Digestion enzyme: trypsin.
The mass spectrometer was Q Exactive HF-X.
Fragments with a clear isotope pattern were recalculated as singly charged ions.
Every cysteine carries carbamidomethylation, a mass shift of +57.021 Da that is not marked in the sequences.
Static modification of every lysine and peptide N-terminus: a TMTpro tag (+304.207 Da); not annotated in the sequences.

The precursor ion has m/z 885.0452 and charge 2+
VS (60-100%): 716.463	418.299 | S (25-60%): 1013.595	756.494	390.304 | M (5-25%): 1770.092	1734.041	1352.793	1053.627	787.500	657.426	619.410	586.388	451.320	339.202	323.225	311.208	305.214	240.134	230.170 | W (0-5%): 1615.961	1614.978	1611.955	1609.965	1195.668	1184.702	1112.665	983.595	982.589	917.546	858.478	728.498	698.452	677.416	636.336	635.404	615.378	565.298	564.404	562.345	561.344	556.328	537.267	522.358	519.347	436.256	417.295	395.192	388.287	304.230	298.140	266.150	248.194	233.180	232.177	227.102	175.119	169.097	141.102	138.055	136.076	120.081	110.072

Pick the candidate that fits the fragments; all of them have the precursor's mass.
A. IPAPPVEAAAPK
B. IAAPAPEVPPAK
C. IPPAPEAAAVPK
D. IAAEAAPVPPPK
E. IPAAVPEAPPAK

E, that is, IPAAVPEAPPAK. The number of matched b and y ions is 4 for A, 8 for B, 2 for C, 2 for D and 13 for E.

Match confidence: 99%
Peak labels:
* 141.102 = int. PA-CO
* 169.097 = int. PA
* 227.102 = int. PE
* 240.134 = int. PAA
* 266.150 = int. APP
* 298.140 = int. PEA
* 305.214 = tag ion
* 339.202 = int. PAAV
* 390.304 = a1
* 395.192 = int. PEAP
* 418.299 = b1
* 436.256 = int. PAAVP
* 451.320 = y1
* 522.358 = y2
* 565.298 = int. PAAVPE
* 586.388 = b3
* 619.410 = y3
* 657.426 = b4
* 698.452 = y4-H2O
* 716.463 = y4
* 728.498 = a5
* 756.494 = b5
* 787.500 = y5
* 982.589 = b7
* 1013.595 = y7
* 1053.627 = b8
* 1112.665 = y8